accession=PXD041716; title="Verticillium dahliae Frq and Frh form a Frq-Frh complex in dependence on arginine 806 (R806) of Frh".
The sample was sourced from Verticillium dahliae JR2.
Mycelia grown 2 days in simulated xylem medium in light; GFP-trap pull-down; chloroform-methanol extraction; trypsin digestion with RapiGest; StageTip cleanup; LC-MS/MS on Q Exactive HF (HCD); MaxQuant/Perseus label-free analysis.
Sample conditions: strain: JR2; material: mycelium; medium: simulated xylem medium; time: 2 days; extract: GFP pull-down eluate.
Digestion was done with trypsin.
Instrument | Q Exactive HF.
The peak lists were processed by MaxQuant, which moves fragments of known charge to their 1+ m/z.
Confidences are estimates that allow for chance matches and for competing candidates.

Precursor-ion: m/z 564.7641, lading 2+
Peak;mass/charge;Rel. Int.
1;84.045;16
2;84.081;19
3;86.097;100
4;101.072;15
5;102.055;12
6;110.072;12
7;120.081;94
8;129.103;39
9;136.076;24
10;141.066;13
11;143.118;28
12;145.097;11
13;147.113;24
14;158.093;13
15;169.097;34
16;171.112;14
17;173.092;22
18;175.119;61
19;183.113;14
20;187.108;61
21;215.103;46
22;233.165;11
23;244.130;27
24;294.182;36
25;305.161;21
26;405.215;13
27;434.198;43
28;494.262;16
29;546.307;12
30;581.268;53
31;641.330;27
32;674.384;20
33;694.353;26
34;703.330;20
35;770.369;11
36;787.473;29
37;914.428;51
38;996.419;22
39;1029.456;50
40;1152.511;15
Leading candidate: VDGSEFAEFK - 99%
Modified residues: none
Theoretical neutral mass: 1127.5135 Da
Precursor mass error: +0.1 ppm
Explained intensity: 46%
Backbone bonds with an ion: 7 of 9
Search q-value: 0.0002
Peptide ends: one end was not made by the enzyme
Stretches of unproven order: G3-S4, A7-E8
Fragment matches:
84.045: imm(E-H2O)
84.081: imm(K-NH3)
102.055: imm(E)
120.081: imm(F)
129.103: y(1)-H2O+
147.113: y(1)+
187.108: a(2)+
215.103: b(2)+
244.130: a(3)+
294.182: y(2)+
405.215: y(3)-H2O+
494.262: y(4)+
641.330: y(5)+
770.369: y(6)+
914.428: y(8)+
1029.456: y(9)+